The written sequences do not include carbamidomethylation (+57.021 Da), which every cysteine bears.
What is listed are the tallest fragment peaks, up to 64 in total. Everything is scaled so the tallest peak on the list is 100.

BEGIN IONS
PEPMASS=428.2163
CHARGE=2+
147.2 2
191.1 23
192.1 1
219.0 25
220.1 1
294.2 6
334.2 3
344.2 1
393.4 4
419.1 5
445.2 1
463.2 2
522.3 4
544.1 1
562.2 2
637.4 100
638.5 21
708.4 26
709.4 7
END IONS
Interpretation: FADEVFK 0.99
Molecular formula: C41H58N8O12
Precursor mass error: +0.7 ppm
Protein's organism: Oryza sativa
Order not fixed by the main ion series: none
Peak annotations: 147.2: y1 | 191.1: a2 | 219.0: b2 | 294.2: y2 | 334.2: b3 | 393.4: y3 | 445.2: b4-H2O | 463.2: b4 | 522.3: y4 | 637.4: y5 | 638.5: y5 iso1 | 708.4: y6 | 709.4: b6

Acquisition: Source species: Oryza sativa. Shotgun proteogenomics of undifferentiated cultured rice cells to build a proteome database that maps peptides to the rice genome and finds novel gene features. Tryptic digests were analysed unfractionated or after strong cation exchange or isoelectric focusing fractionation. Recorded for this sample: material: undifferentiated cultured cells; extract: tryptic digest. Digestion enzyme: trypsin. The mass spectrometer was LTQ Orbitrap. The fragment scans are low resolution (about ±0.5 m/z).